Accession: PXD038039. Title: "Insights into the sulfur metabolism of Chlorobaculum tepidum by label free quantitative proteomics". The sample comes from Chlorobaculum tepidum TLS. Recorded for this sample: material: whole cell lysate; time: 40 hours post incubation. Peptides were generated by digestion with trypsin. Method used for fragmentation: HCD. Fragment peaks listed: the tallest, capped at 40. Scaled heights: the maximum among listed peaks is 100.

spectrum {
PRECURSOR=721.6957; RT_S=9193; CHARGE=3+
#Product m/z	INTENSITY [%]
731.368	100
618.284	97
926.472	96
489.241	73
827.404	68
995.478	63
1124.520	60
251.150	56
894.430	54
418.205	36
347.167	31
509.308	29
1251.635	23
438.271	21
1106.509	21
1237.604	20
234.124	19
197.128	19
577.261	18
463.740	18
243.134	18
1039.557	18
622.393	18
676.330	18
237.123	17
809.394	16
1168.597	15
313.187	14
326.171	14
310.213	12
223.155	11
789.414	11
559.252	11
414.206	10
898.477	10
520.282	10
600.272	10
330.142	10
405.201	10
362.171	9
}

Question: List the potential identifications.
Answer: LHPYTSQVLETYLEAAGDR (99%)

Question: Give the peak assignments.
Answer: 731.368 (y7) | 618.284 (y6) | 926.472 (b8) | 489.241 (y5) | 827.404 (b7) | 995.478 (y9) | 1124.520 (y10) | 251.150 (b2) | 894.430 (y8) | 418.205 (y4) | 347.167 (y3) | 1251.635 (b11-H2O) | 1106.509 (y10-H2O) | 1237.604 (y11) | 577.261 (internal PYTSQ) | 463.740 (b8 2+) | 243.134 (internal LE) | 1039.557 (b9) | 676.330 (internal PYTSQV) | 809.394 (b7-H2O) | 1168.597 (b10) | 223.155 (a2) | 414.206 (b7 2+) | 898.477 (a8) | 520.282 (b9 2+) | 600.272 (y6-H2O) | 330.142 (y3-NH3) | 405.201 (b7-H2O 2+) | 362.171 (internal PYT)